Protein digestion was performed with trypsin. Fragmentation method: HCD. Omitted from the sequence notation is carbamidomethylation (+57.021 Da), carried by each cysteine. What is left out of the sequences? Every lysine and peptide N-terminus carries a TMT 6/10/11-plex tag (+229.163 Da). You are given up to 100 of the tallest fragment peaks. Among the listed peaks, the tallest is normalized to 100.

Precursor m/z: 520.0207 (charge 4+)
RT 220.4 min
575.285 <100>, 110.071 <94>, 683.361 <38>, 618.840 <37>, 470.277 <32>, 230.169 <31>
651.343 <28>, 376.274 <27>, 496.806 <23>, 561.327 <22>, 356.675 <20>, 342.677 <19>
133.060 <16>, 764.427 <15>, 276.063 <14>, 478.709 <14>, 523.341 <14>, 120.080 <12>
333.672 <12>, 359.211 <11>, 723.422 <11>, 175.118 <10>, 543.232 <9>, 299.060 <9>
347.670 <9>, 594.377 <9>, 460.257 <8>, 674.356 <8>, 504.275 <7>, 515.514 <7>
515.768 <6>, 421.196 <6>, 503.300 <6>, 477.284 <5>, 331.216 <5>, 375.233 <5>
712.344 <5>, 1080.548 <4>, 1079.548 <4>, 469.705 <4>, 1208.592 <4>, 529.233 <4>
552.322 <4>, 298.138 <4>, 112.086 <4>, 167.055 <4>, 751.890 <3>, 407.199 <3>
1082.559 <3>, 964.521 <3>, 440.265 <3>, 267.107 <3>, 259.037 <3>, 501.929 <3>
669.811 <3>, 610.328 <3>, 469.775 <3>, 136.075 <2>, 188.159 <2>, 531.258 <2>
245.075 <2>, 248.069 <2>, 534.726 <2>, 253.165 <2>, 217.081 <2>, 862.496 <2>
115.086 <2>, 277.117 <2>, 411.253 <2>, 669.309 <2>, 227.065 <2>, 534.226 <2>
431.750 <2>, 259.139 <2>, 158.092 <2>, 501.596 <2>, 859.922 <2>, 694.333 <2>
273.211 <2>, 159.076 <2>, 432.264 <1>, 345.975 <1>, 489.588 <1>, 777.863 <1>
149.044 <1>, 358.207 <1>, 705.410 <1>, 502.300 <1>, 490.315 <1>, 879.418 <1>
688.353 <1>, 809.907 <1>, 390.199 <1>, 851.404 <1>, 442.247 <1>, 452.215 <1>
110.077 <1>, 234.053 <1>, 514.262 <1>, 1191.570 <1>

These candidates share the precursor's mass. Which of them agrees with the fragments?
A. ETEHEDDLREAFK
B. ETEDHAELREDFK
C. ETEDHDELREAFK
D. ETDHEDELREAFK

Candidate D. How many b and y ions does each candidate match? 13 for A, 9 for B, 17 for C and 23 for D.

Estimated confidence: firm
Peak labels: y1 +K at 376.274, y2 +F at 523.341, y3 +A at 594.377, y4 +E at 723.422, y5^2 +R at 440.265, y6^2 +L at 496.806, y7^2 +E at 561.327, y8^2 +D at 618.840, y9^2 +E at 683.361, y10^2 +H at 751.890, y10^3 at 501.596, y12^2 +TD at 859.922, b1 +E at 359.211, b2 +T at 460.257, b3 +D at 575.285, b4 +H at 712.344, b4^2 at 356.675, b5^2 +E at 421.196, b6^2 +D at 478.709, b7^2 +E at 543.232, b9^3 +LR at 452.215, b11^2 +EA at 777.863, b12^2 +F at 851.404, y4-18 at 705.410, y5-17 at 862.496, y5-17^2 at 431.750, y7-18^2 at 552.322, y8-17^2 at 610.328, y9-18^2 at 674.356, b2-18 at 442.247, b4-18 at 694.333, b4-18^2 at 347.670, b6-18^2 at 469.705, b7-18^2 at 534.226, b9-17^2 at 669.309, a1 at 331.216, a2 at 432.264, precursor-18^4 at 515.514, TD internal at 217.081, ED-18 internal at 227.065, ED internal at 245.075, HE internal at 267.107, DELR internal at 514.262, imm H at 110.071, imm R-17 at 112.086, imm F at 120.080, intact tag at 230.169, precursor-18^4+i at 515.768, b7-18^2+i at 534.726